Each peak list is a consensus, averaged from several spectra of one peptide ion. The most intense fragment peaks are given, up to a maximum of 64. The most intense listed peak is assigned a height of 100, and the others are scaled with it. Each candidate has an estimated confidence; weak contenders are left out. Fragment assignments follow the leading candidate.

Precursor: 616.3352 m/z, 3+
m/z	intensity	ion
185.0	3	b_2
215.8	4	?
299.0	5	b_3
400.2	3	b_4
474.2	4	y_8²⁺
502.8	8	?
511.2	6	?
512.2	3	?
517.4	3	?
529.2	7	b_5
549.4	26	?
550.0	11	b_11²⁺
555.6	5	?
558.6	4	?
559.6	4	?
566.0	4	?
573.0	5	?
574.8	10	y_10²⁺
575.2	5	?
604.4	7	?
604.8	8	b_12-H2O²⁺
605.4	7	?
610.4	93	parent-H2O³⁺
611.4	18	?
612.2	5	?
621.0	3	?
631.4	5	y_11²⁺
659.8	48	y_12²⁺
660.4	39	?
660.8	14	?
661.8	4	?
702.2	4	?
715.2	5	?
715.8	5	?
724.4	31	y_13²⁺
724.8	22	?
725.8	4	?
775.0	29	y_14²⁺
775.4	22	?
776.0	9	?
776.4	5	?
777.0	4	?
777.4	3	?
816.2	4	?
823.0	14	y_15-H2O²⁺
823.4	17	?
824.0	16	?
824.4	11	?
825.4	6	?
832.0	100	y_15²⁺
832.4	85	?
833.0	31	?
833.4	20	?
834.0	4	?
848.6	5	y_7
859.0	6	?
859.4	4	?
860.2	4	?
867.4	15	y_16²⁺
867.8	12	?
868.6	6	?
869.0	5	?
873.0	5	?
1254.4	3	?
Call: IANTEGINSVVKPDVYK
Confidence: high, 99%
Elemental formula: C82H135N21O27
Bond coverage: 10 of 16
Residues the ladder does not order: N8-S9, K12-K17

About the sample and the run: Material from Danio rerio was analysed. Fragmentation | CID. Fragments were measured at unit resolution, so match them within 0.5 m/z.